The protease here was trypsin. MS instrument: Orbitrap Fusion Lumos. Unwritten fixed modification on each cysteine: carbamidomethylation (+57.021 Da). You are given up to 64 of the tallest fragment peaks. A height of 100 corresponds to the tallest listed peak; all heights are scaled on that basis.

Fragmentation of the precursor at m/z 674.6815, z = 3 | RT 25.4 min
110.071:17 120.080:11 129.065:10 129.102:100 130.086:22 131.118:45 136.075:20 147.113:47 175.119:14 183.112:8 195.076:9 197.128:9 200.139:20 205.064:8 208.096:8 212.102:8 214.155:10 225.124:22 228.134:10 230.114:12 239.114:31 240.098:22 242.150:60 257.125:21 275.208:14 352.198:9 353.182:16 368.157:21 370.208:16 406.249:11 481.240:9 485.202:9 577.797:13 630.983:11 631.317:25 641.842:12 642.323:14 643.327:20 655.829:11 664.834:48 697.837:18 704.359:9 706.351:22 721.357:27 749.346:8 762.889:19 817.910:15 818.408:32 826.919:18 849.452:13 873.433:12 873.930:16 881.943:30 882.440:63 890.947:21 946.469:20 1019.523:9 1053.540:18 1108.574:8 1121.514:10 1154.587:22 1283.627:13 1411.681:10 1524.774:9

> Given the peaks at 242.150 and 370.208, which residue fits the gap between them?
For a gap of 128.058, the match is glutamine (Q), with residue mass 128.059.

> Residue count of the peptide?
Residues: 17.

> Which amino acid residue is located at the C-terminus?
Residue: lysine (K).

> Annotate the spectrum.
147.113 y1, 275.208 y2, 406.249 y3, 721.357 y6, 849.452 y7, 1053.540 y9, 1154.587 y10, 577.797 y10++, 1283.627 y11, 642.323 y11++, 1411.681 y12, 706.351 y12++, 1524.774 y13, 762.889 y13++, 826.919 y14++, 890.947 y15++, 242.150 b2, 370.208 b3, 129.102 y1-H2O, 130.086 y1-NH3, 697.837 y12-NH3++, 817.910 y14-H2O++, 818.408 y14-NH3++, 881.943 y15-H2O++, 882.440 y15-NH3++, 946.469 y16-NH3++, 225.124 b2-NH3, 352.198 b3-H2O, 353.182 b3-NH3, 481.240 b4-NH3, 214.155 a2, 257.125 QQ internal, 120.080 imm. F

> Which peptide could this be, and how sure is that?
LQQQLQETGFKGEEMKK (prob. 99%)